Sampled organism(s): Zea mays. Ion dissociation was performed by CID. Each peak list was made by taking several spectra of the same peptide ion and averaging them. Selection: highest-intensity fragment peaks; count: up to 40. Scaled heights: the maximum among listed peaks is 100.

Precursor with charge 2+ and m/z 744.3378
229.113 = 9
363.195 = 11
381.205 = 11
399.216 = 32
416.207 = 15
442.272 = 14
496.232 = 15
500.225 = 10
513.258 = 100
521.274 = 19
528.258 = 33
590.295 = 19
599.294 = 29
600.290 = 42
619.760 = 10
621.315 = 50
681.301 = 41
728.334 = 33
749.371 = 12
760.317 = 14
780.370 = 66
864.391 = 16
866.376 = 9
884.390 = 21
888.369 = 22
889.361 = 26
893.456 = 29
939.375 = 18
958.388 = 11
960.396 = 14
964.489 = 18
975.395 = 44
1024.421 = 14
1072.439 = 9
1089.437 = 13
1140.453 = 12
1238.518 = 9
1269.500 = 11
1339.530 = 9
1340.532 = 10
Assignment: DLAVEAEC[Carbamidomethyl]SPPSVN
ID confidence: 99%
Other candidates: none in contention
Modified residues: carbamidomethylation on C8
Chemical formula: C61H98N16O25S
Share of listed intensity explained: 52%
Bonds covered: 8 of 13
Peak labels:
416.207,y4
513.258,y5
600.290,y6
760.317,y7
889.361,y8
960.396,y9
1089.437,y10
229.113,b2
399.216,b4
528.258,b5
599.294,b6
728.334,b7
888.369,b8
975.395,b9
1072.439,b10
496.232,y5-NH3
381.205,b4-H2O
1238.518,b12-H2O